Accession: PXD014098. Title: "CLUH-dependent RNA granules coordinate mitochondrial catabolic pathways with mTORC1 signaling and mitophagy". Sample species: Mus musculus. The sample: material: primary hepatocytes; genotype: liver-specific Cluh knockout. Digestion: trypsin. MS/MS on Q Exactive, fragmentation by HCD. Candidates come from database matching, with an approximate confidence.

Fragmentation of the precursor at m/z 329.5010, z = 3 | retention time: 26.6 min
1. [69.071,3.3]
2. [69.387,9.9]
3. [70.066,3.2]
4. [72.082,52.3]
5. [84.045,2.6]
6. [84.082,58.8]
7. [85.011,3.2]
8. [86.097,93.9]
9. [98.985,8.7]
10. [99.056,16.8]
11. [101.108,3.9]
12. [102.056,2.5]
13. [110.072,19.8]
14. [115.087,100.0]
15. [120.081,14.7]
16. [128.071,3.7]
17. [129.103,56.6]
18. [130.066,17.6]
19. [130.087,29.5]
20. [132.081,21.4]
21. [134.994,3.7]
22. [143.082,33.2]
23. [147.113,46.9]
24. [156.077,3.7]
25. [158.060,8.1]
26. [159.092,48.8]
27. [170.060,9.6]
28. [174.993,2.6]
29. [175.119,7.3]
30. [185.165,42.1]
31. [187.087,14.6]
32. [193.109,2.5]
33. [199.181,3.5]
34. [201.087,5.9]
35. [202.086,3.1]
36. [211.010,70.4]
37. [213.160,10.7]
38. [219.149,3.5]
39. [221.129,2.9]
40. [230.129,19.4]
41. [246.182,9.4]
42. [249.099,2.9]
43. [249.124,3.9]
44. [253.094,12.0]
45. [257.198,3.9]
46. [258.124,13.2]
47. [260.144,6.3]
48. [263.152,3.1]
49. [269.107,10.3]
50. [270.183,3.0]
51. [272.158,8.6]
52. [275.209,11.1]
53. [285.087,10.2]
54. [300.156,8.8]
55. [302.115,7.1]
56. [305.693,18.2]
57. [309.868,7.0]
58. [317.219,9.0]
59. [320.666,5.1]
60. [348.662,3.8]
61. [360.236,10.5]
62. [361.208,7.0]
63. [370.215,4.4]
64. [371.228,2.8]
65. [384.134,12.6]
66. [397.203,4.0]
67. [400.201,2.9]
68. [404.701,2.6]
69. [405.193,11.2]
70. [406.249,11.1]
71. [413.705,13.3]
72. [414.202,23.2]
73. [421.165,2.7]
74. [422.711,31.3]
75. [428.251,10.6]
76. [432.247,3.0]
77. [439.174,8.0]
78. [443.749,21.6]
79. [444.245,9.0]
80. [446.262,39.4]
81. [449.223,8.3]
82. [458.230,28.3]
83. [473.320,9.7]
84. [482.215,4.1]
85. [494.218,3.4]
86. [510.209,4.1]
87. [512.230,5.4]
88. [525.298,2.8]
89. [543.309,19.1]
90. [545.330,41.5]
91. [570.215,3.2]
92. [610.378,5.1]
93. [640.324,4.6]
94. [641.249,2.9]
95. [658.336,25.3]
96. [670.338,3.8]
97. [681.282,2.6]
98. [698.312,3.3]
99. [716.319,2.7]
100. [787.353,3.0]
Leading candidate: AAWDHMKK
Reliability: 99%
Runners-up: n/a
Modified residues: none; Molecular formula: C44H67N13O11S; Cleavages seen: 7 of 7; Measured neutral mass: 985.481 Da
Peaks accounted for:
84.082 → Imm-K-NH3
101.108 → Imm-K
110.072 → Imm-H
115.087 → a2
129.103 → y1-H2O
130.087 → y1-NH3
143.082 → b2
147.113 → y1
159.092 → Imm-W
257.198 → y2-H2O
272.158 → y4 2+
275.209 → y2
320.666 → y5-H2O 2+
384.134 → int DHM
397.203 → int HMK
406.249 → y3
413.705 → y6-H2O 2+
414.202 → y6-NH3 2+
422.711 → y6 2+
439.174 → int WDH
449.223 → y7-H2O 2+
458.230 → y7 2+
510.209 → int AWDH
512.230 → int DHMK
525.298 → y4-H2O
543.309 → y4
570.215 → int WDHM
640.324 → y5-H2O
658.336 → y5